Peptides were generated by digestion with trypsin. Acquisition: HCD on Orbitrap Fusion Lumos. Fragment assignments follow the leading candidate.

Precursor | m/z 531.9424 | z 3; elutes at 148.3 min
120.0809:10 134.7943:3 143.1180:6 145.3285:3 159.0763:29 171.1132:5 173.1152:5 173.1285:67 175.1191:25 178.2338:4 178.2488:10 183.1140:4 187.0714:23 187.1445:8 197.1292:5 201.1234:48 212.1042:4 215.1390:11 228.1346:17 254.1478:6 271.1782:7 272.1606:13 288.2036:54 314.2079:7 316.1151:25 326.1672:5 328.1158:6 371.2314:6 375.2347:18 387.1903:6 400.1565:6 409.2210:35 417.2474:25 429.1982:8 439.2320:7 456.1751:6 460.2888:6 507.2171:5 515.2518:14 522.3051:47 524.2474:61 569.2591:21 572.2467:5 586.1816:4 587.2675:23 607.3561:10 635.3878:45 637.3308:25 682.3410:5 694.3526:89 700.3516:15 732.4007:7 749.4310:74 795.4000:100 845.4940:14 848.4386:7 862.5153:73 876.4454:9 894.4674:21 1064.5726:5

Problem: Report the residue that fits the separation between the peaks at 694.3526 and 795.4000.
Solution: The separation is 101.0474, consistent with threonine (T) at residue mass 101.0477.

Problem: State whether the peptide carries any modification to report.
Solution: No modifications to list.

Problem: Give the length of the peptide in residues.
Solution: It contains 15 residues.

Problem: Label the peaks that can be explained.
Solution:
120.0809 → immonium F
143.1180 → internal GL-CO
159.0763 → a2
171.1132 → internal GL
173.1285 → internal VT-CO
175.1191 → y1
183.1140 → internal VT-H2O
187.0714 → b2
187.1445 → internal IT-CO
197.1292 → internal IT-H2O
201.1234 → internal VT
215.1390 → internal IT
254.1478 → internal ITG-H2O
272.1606 → internal ITG
314.2079 → internal LVT
316.1151 → b3
371.2314 → internal TGLV
387.1903 → internal TGLD
409.2210 → y3
429.1982 → b4
507.2171 → y4-NH3
524.2474 → y4
569.2591 → b6-H2O
587.2675 → b6
637.3308 → y5
682.3410 → b7-H2O
694.3526 → y6
700.3516 → b7
795.4000 → y7
894.4674 → y8
1064.5726 → y10

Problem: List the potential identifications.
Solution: {"DAEITGLVTGLDSFR": "99%"}

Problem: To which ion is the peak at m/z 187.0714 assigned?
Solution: That's b2 at m/z 187.0714, in other words the first 2 residues (DA), charge 1+.